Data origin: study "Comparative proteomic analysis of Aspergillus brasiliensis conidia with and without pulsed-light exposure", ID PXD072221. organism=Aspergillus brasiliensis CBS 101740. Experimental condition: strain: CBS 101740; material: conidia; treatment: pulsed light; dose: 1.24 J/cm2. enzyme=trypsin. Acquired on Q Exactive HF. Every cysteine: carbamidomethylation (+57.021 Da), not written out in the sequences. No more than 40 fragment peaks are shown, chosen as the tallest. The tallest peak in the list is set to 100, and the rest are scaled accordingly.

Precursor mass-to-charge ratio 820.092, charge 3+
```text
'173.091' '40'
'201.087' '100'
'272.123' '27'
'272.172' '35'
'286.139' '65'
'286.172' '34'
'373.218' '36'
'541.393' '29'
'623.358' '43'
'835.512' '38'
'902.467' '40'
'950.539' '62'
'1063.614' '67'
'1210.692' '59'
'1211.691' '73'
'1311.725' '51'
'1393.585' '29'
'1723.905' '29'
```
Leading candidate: AEIGDVAGDTFATFLDVLHLTPR
Chance of being right: 90%
Next best: none
Modified residues: none
Elemental formula: C111H172N28O35
Explained intensity: 85%
Bond coverage: 9 of 22
Protein match: FACT complex subunit POB3 (ASPBRDRAFT_175437, A0A1L9UL43)
Position in protein: 227-249
Neutral mass: 2457.254 Da
Explained peaks: {"173.091": "a2", "201.087": "b2", "272.123": "internal GDV", "272.172": "y2", "286.139": "internal IGD", "286.172": "a3", "373.218": "y3", "623.358": "y5", "835.512": "y7", "950.539": "y8", "1063.614": "y9", "1210.692": "y10", "1211.691": "y10 iso1", "1311.725": "y11"}